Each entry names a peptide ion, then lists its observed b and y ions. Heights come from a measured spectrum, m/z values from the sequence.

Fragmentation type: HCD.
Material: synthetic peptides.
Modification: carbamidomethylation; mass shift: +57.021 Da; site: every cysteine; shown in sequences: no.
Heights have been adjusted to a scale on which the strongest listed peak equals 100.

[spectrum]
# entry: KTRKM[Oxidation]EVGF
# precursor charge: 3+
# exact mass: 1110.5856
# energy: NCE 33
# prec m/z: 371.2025
| Peak m/z | Rel. Int. | Ion |
| ----- | ----- | ----- |
| 166.086 | 100 | y1 |
| 223.108 | 23 | y2 |
| 331.194 | 2 | b5++ |
| 386.251 | 4 | b3 |
| 395.716 | 12 | b6++ |
| 445.250 | 2 | b7++ |
| 473.761 | 9 | b8++ |
| 492.253 | 3 | y8++ |
| 514.346 | 1 | b4 |
| 661.381 | 1 | b5 |
| 790.424 | 4 | b6 |

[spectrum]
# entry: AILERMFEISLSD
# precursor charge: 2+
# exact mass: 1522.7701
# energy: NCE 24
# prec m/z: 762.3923
| Peak m/z | Rel. Int. | Ion |
| ----- | ----- | ----- |
| 134.045 | 14 | y1 |
| 221.077 | 100 | y2 |
| 298.213 | 27 | b3 |
| 334.161 | 20 | y3 |
| 421.193 | 30 | y4 |
| 552.299 | 16 | b9++ |
| 595.816 | 17 | b10++ |
| 695.874 | 25 | b12++ |
| 861.465 | 14 | b7 |
| 990.508 | 34 | b8 |
| 1103.592 | 63 | b9 |
| 1190.624 | 53 | b10 |
| 1303.708 | 36 | b11 |

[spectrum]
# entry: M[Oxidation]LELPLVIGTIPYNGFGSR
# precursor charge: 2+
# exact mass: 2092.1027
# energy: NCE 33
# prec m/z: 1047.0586
| Peak m/z | Rel. Int. | Ion |
| ----- | ----- | ----- |
| 175.119 | 7 | y1 |
| 261.127 | 93 | b2 |
| 390.169 | 32 | b3 |
| 503.253 | 26 | b4 |
| 523.262 | 7 | y5 |
| 600.306 | 6 | b5 |
| 713.390 | 5 | b6 |
| 800.369 | 6 | y7 |
| 812.459 | 13 | b7 |
| 897.421 | 100 | y8 |
| 1010.505 | 15 | y9 |
| 1111.553 | 17 | y10 |
| 1168.575 | 98 | y11 |
| 1281.659 | 78 | y12 |
| 1380.727 | 28 | y13 |
| 1493.811 | 9 | y14 |
| 1590.864 | 92 | y15 |

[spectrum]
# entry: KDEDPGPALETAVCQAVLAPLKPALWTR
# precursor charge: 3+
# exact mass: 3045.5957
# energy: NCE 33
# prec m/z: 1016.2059
| Peak m/z | Rel. Int. | Ion |
| ----- | ----- | ----- |
| 175.119 | 5 | y1 |
| 244.129 | 5 | b2 |
| 276.167 | 2 | y2 |
| 373.172 | 5 | b3 |
| 436.261 | 11 | y7++ |
| 462.246 | 4 | y3 |
| 488.199 | 51 | b4 |
| 541.329 | 22 | y9++ |
| 575.330 | 1 | y4 |
| 576.848 | 14 | y10++ |
| 577.272 | 3 | b11++ |
| 612.791 | 8 | b12++ |
| 633.390 | 5 | y11++ |
| 642.273 | 6 | b6 |
| 646.367 | 1 | y5 |
| 662.325 | 11 | b13++ |
| 682.924 | 6 | y12++ |
| 718.443 | 2 | y13++ |
| 742.340 | 7 | b14++ |
| 743.420 | 52 | y6 |
| 782.472 | 1 | y14++ |
| 806.370 | 12 | b15++ |
| 810.363 | 6 | b8 |
| 841.888 | 40 | b16++ |
| 862.487 | 3 | y15++ |
| 871.515 | 10 | y7 |
| 891.422 | 8 | b17++ |
| 912.022 | 2 | y16++ |
| 923.447 | 9 | b9 |
| 947.964 | 2 | b18++ |
| 983.483 | 3 | b19++ |
| 984.599 | 4 | y8 |
| 998.064 | 3 | y18++ |
| 1052.490 | 8 | b10 |
| 1062.585 | 3 | y19++ |
| 1081.652 | 100 | y9 |
| 1119.127 | 1 | y20++ |
| 1152.689 | 40 | y10 |
| 1203.172 | 3 | y22++ |
| 1224.574 | 12 | b12 |
| 1231.683 | 2 | y23++ |
| 1265.773 | 35 | y11 |
| 1280.209 | 20 | y24++ |
| 1323.643 | 20 | b13 |
| 1364.841 | 11 | y12 |
| 1435.878 | 6 | y13 |
| 1483.673 | 5 | b14 |
| 1563.937 | 3 | y14 |
| 1682.769 | 3 | b16 |
| 1723.968 | 4 | y15 |
| 1781.837 | 2 | b17 |
| 1823.036 | 2 | y16 |
| 1965.959 | 1 | b19 |

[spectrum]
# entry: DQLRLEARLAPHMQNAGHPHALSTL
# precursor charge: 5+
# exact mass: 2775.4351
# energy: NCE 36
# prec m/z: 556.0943
| Peak m/z | Rel. Int. | Ion |
| ----- | ----- | ----- |
| 132.102 | 100 | y1 |
| 233.150 | 22 | y2 |
| 244.093 | 7 | b2 |
| 320.182 | 1 | y3 |
| 328.186 | 1 | b8+++ |
| 357.177 | 1 | b3 |
| 373.196 | 1 | y11+++ |
| 389.560 | 3 | b10+++ |
| 467.597 | 18 | b12+++ |
| 491.775 | 3 | b8++ |
| 511.277 | 6 | b13+++ |
| 513.278 | 3 | b4 |
| 553.963 | 18 | b14+++ |
| 583.836 | 19 | b10++ |
| 591.977 | 20 | b15+++ |
| 626.362 | 2 | b5 |
| 634.664 | 17 | b17+++ |
| 641.362 | 1 | y6 |
| 674.687 | 3 | y19+++ |
| 680.350 | 29 | b18+++ |
| 700.891 | 42 | b12++ |
| 712.701 | 2 | b19+++ |
| 755.395 | 14 | y21+++ |
| 755.405 | 14 | b6 |
| 758.387 | 7 | b20+++ |
| 766.412 | 10 | b13++ |
| 782.066 | 6 | b21+++ |
| 830.441 | 3 | b14++ |
| 887.462 | 2 | b15++ |
| 922.981 | 3 | b16++ |
| 951.492 | 22 | b17++ |
| 1020.021 | 7 | b18++ |

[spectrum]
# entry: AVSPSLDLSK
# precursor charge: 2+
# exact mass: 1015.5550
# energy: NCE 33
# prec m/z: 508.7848
| Peak m/z | Rel. Int. | Ion |
| ----- | ----- | ----- |
| 147.113 | 10 | y1 |
| 171.113 | 71 | b2 |
| 234.145 | 14 | y2 |
| 258.145 | 17 | b3 |
| 331.690 | 1 | y6++ |
| 347.229 | 21 | y3 |
| 380.216 | 100 | y7++ |
| 423.732 | 24 | y8++ |
| 462.256 | 24 | y4 |
| 575.340 | 19 | y5 |
| 662.372 | 60 | y6 |
| 759.425 | 68 | y7 |
| 846.457 | 85 | y8 |
| 945.525 | 1 | y9 |

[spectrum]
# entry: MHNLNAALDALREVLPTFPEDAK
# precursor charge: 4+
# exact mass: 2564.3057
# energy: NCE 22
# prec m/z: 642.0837
| Peak m/z | Rel. Int. | Ion |
| ----- | ----- | ----- |
| 147.113 | 6 | y1 |
| 218.150 | 11 | y2 |
| 269.107 | 6 | b2 |
| 280.140 | 13 | y5++ |
| 353.674 | 4 | y6++ |
| 376.679 | 5 | b7++ |
| 433.221 | 6 | b8++ |
| 452.724 | 100 | y8++ |
| 483.914 | 6 | b13+++ |
| 490.735 | 8 | b9++ |
| 509.266 | 6 | y9++ |
| 516.937 | 12 | b14+++ |
| 554.631 | 7 | b15+++ |
| 559.272 | 33 | y5 |
| 623.322 | 55 | y11++ |
| 660.846 | 3 | b12++ |
| 681.314 | 4 | b6 |
| 706.341 | 14 | y6 |
| 725.367 | 51 | b13++ |
| 752.351 | 9 | b7 |
| 774.901 | 92 | b14++ |
| 783.395 | 3 | b21+++ |
| 793.433 | 6 | y14++ |
| 807.388 | 9 | y7 |
| 831.443 | 100 | b15++ |
| 850.946 | 16 | y15++ |
| 904.441 | 58 | y8 |
| 907.488 | 14 | y16++ |
| 930.493 | 4 | b17++ |
| 1017.525 | 3 | y9 |

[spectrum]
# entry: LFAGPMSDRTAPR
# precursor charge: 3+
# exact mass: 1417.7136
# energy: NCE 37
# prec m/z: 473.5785
| Peak m/z | Rel. Int. | Ion |
| ----- | ----- | ----- |
| 175.119 | 10 | y1 |
| 261.160 | 10 | b2 |
| 272.172 | 6 | y2 |
| 300.682 | 22 | y5++ |
| 343.209 | 4 | y3 |
| 358.196 | 1 | y6++ |
| 401.712 | 3 | y7++ |
| 444.257 | 6 | y4 |
| 467.232 | 3 | y8++ |
| 515.759 | 14 | y9++ |
| 544.269 | 36 | y10++ |
| 579.788 | 100 | y11++ |
| 600.358 | 4 | y5 |
| 653.322 | 29 | y12++ |
| 802.417 | 1 | y7 |

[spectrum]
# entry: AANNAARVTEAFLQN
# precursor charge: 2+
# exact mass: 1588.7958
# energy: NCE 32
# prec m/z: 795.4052
| Peak m/z | Rel. Int. | Ion |
| ----- | ----- | ----- |
| 133.061 | 12 | y1 |
| 143.081 | 4 | b2 |
| 257.124 | 5 | b3 |
| 261.119 | 63 | y2 |
| 335.175 | 1 | b7++ |
| 371.167 | 6 | b4 |
| 374.203 | 20 | y3 |
| 384.709 | 1 | b8++ |
| 435.233 | 6 | b9++ |
| 442.204 | 10 | b5 |
| 499.754 | 45 | b10++ |
| 513.242 | 3 | b6 |
| 521.272 | 10 | y4 |
| 535.273 | 43 | b11++ |
| 539.288 | 1 | y9++ |
| 592.309 | 2 | y5 |
| 608.807 | 6 | b12++ |
| 610.325 | 1 | y11++ |
| 665.349 | 1 | b13++ |
| 669.343 | 14 | b7 |
| 729.378 | 1 | b14++ |
| 768.411 | 12 | b8 |
| 869.459 | 12 | b9 |
| 998.501 | 45 | b10 |
| 1069.538 | 80 | b11 |
| 1077.569 | 3 | y9 |
| 1148.606 | 5 | y10 |
| 1216.607 | 100 | b12 |
| 1219.643 | 2 | y11 |
| 1329.691 | 60 | b13 |
| 1333.686 | 1 | y12 |
| 1457.750 | 3 | b14 |

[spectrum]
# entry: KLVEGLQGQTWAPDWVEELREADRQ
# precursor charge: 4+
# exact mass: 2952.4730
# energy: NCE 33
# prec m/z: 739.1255
| Peak m/z | Rel. Int. | Ion |
| ----- | ----- | ----- |
| 147.076 | 1 | y1 |
| 242.186 | 2 | b2 |
| 303.178 | 11 | y2 |
| 320.705 | 1 | b6++ |
| 341.255 | 5 | b3 |
| 384.734 | 1 | b7++ |
| 387.696 | 1 | y6++ |
| 413.245 | 2 | b8++ |
| 418.204 | 1 | y3 |
| 444.238 | 4 | y7++ |
| 470.297 | 3 | b4 |
| 477.274 | 1 | b9++ |
| 489.242 | 2 | y4 |
| 508.760 | 2 | y8++ |
| 527.319 | 3 | b5 |
| 527.798 | 5 | b10++ |
| 548.266 | 22 | y13+++ |
| 571.945 | 3 | y14+++ |
| 573.281 | 4 | y9++ |
| 618.284 | 1 | y5 |
| 620.838 | 1 | b11++ |
| 622.815 | 6 | y10++ |
| 640.403 | 10 | b6 |
| 656.356 | 1 | b12++ |
| 715.855 | 30 | y11++ |
| 768.461 | 7 | b7 |
| 773.368 | 14 | y12++ |
| 774.385 | 3 | y6 |
| 821.895 | 100 | y13++ |
| 825.483 | 3 | b8 |
| 857.413 | 35 | y14++ |
| 942.467 | 1 | y24+++ |
| 950.453 | 20 | y15++ |
| 953.541 | 5 | b9 |
| 1000.977 | 11 | y16++ |
| 1054.589 | 6 | b10 |
| 1065.006 | 1 | y17++ |
| 1093.517 | 2 | y18++ |
| 1240.668 | 1 | b11 |
| 1311.706 | 1 | b12 |

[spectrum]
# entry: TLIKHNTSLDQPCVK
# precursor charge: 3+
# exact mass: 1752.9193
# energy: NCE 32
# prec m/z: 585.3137
| Peak m/z | Rel. Int. | Ion |
| ----- | ----- | ----- |
| 147.113 | 46 | y1 |
| 215.139 | 70 | b2 |
| 246.181 | 9 | y2 |
| 404.737 | 8 | b7++ |
| 503.265 | 100 | y4 |
| 562.309 | 17 | b10++ |
| 631.323 | 21 | y5 |
| 649.812 | 40 | y11++ |
| 713.859 | 13 | y12++ |
| 746.350 | 50 | y6 |
| 754.880 | 13 | b13++ |
| 770.401 | 52 | y13++ |
| 859.434 | 27 | y7 |
| 946.466 | 27 | y8 |
| 1047.514 | 12 | y9 |
| 1161.557 | 13 | y10 |

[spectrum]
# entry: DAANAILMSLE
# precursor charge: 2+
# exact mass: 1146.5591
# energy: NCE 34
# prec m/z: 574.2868
| Peak m/z | Rel. Int. | Ion |
| ----- | ----- | ----- |
| 148.060 | 100 | y1 |
| 187.071 | 21 | b2 |
| 258.108 | 11 | b3 |
| 261.145 | 42 | y2 |
| 348.177 | 12 | y3 |
| 372.151 | 9 | b4 |
| 443.188 | 36 | b5 |
| 479.217 | 7 | y4 |
| 556.273 | 21 | b6 |
| 592.301 | 7 | y5 |
| 669.357 | 12 | b7 |
| 800.397 | 5 | b8 |
| 887.429 | 4 | b9 |

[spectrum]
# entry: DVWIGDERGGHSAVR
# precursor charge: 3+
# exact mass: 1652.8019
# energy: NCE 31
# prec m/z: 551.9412
| Peak m/z | Rel. Int. | Ion |
| ----- | ----- | ----- |
| 175.119 | 8 | y1 |
| 215.103 | 11 | b2 |
| 274.187 | 1 | y2 |
| 345.224 | 1 | y3 |
| 420.233 | 5 | y8++ |
| 432.257 | 2 | y4 |
| 484.755 | 56 | y9++ |
| 514.266 | 2 | b4 |
| 542.268 | 5 | y10++ |
| 570.779 | 100 | y11++ |
| 571.287 | 64 | b5 |
| 627.321 | 81 | y12++ |
| 683.358 | 3 | y7 |
| 720.361 | 92 | y13++ |

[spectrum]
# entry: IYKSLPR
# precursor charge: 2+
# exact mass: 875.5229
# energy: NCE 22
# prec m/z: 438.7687
| Peak m/z | Rel. Int. | Ion |
| ----- | ----- | ----- |
| 175.119 | 1 | y1 |
| 272.172 | 6 | y2 |
| 277.155 | 25 | b2 |
| 300.695 | 53 | y5++ |
| 382.227 | 59 | y6++ |
| 385.256 | 7 | y3 |
| 405.250 | 3 | b3 |
| 472.288 | 69 | y4 |
| 492.282 | 3 | b4 |
| 600.383 | 100 | y5 |
| 605.366 | 2 | b5 |
| 702.419 | 1 | b6 |
| 763.446 | 22 | y6 |